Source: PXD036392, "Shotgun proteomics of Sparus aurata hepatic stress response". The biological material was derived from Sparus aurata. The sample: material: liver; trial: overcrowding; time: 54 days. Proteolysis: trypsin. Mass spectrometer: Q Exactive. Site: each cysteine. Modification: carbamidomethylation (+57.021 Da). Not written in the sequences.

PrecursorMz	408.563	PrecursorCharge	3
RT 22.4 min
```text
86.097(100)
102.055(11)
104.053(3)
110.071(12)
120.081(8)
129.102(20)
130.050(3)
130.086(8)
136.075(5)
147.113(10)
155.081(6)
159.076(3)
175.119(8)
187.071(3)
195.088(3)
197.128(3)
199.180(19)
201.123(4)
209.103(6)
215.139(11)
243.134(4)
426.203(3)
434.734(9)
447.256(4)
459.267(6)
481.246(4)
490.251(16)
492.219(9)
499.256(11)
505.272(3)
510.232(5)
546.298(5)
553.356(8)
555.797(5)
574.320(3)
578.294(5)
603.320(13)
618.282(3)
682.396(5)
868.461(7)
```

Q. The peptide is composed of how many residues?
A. Its length is 10 residues.

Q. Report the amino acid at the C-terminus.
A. Lysine (K)

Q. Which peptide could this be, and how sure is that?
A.
* LLEGEEHRLK 99%

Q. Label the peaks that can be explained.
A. 147.113 y1 +K, 553.356 y4 +HRL, 682.396 y5 +E, 868.461 y7 +GE, 434.734 y7^2, 499.256 y8^2 +E, 555.797 y9^2 +L, 129.102 y1-18, 130.086 y1-17, 490.251 y8-18^2, 199.180 a2, 159.076 internal EG-28, 187.071 internal EG, 215.139 internal LE-28, 243.134 internal LE, 86.097 imm L/I, 102.055 imm E, 110.071 imm H

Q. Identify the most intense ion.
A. What appears at m/z 86.097 is imm L/I, namely the immonium ion of leucine or isoleucine.

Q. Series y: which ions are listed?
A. y1, y4, y5, y7, y8 and y9.

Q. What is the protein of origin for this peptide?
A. Lamin B2 (LMNB2, A0A671Y1Y3), residues 405 to 414.